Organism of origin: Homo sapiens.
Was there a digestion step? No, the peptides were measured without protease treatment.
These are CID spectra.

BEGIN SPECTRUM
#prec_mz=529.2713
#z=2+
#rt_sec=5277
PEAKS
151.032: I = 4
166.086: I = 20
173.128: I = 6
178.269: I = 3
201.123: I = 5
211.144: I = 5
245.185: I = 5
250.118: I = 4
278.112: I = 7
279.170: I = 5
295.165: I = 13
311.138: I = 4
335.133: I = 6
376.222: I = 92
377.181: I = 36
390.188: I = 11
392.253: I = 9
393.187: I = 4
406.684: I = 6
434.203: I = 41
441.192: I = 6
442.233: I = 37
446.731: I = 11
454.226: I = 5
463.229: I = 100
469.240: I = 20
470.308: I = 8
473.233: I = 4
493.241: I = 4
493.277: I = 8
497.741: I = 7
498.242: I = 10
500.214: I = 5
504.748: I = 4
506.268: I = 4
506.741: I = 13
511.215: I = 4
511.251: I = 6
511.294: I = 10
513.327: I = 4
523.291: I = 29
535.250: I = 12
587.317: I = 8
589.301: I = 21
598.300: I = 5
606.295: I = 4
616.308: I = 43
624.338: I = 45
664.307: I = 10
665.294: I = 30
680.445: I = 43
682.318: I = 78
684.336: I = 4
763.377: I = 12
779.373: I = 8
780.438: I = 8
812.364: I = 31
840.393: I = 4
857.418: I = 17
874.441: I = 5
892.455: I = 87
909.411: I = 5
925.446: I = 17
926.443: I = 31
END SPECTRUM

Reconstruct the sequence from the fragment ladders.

The precursor, m/z 529.2713 with charge state 2+, has neutral mass 1056.528 Da.

The y ions, taken from the C-terminus, build up from water plus a proton (19.018):
y1 166.086: +147.068 = F
y2 279.170: +113.084 = L/I
y3 376.222: +97.052 = P
y4 523.291: +147.069 = F
y5 624.338: +101.047 = T
Difference between MH+ and the last y ion: 433.20 = an unresolved gap

b-ion series, N-terminus onward, starting at 1.007 (a proton):
b2 278.112: +277.105 = a gap that fits N + Y (order open)
b3 335.133: +57.021 = G
b4 434.203: +99.070 = V
b5 535.250: +101.047 = T
b6 682.318: +147.068 = F
b7 779.373: +97.055 = P
b8 892.455: +113.082 = L/I
(MH+ - H2O) less the final b ion: 147.07 = F

These steps get as far as [277.105]GVTFPLF, leaving the gaps open. L stands for leucine or isoleucine, which have the same mass.

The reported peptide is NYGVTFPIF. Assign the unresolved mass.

277.105 Da is NY, whose residues add up to 277.106.
Its calculated mass is 1056.528 Da, and the precursor gives 1056.528.

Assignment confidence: very strong, 99%
Marked peaks:
166.086,y1
173.128,VT-CO internal
201.123,VT internal
211.144,PI internal
250.118,a2
278.112,b2
279.170,y2
335.133,b3
376.222,y3
434.203,b4
523.291,y4
535.250,b5
624.338,y5
664.307,b6-H2O
665.294,b6-NH3
682.318,b6
779.373,b7
874.441,b8-H2O
892.455,b8